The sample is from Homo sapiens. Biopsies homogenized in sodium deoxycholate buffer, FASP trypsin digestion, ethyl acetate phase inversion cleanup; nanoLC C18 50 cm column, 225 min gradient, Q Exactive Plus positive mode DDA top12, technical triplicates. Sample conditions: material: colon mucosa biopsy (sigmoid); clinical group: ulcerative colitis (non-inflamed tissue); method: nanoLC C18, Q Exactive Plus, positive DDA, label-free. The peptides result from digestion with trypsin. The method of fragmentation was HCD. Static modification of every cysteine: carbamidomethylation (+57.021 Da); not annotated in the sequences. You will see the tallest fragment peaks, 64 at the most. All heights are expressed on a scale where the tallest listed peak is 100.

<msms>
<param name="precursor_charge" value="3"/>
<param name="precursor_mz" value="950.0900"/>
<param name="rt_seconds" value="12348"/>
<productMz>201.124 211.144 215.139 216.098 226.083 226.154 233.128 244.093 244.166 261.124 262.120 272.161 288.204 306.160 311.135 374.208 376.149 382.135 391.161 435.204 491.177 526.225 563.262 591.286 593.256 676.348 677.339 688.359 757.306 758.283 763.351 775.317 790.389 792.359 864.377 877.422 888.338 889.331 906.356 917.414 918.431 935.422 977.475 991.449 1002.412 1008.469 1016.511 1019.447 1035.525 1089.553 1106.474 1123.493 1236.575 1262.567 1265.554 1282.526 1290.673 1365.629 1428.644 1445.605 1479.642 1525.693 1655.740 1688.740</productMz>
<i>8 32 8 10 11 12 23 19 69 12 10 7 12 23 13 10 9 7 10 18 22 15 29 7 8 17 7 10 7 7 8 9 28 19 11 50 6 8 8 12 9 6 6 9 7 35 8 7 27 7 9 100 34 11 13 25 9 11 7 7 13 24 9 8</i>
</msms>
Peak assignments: y2 +MR = 306.160, y3 +E = 435.204, y4 +Q = 563.262, y5 +I = 676.348, y6 +N = 790.389, y7 +S = 877.422, y8 +M = 1008.469, y9 +D = 1123.493, y10 +I = 1236.575, y11 +E = 1365.629, y12 +N = 1479.642, b7 = 775.317, b8 +M = 906.356, b9 +L = 1019.447, y8-17 = 991.449, y9-17 = 1106.474, b3-18 = 311.135, b5-18 = 526.225, b7-18 = 757.306, b7-17 = 758.283, b8-18 = 888.338, b8-17 = 889.331, b9-17 = 1002.412, internal LT = 215.139, internal NT = 216.098, internal NE-18 = 226.083, internal NE = 244.093, internal FN = 262.120, internal FNE = 391.161
Interpretation: EAQNTCAMLTTFNEIDMSNIQEMR isolated at M+1 (very likely, 90%)
PTMs: only the fixed ones | Elemental formula: C115H187N33O43S4 | Taxon: Homo sapiens